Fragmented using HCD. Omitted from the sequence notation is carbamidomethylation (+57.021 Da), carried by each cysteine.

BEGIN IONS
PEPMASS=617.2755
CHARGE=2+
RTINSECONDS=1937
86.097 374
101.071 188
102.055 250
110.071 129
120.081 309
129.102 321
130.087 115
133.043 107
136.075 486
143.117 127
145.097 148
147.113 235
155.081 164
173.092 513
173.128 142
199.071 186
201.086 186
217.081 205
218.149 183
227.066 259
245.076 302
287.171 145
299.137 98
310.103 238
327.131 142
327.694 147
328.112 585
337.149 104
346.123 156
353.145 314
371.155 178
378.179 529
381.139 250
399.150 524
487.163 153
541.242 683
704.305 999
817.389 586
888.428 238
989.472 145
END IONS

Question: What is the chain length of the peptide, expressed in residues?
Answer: Its length is 10 residues.

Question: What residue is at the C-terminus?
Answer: Lysine, written K.

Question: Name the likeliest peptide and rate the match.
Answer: EDTALYYCAK
Match probability: 99%
Runners-up: none in contention

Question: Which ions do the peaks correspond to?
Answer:
imm L/I: 86.097
a1: 102.055
y1-H2O: 129.102
y1-NH3: 130.087
imm C(cam): 133.043
imm Y: 136.075
internal TA-CO: 145.097
y1: 147.113
internal TA-H2O: 155.081
internal TA: 173.092
a2: 217.081
y2: 218.149
b2-H2O: 227.066
b2: 245.076
internal YY-CO: 299.137
internal YY: 327.131
b3-H2O: 328.112
b3: 346.123
y3: 378.179
b4-H2O: 399.150
internal YYC: 487.163
y4: 541.242
y5: 704.305
y6: 817.389
y7: 888.428
y8: 989.472

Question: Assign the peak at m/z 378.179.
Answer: The peak at m/z 378.179 is y3: the last 3 residues (CAK), charge 1+.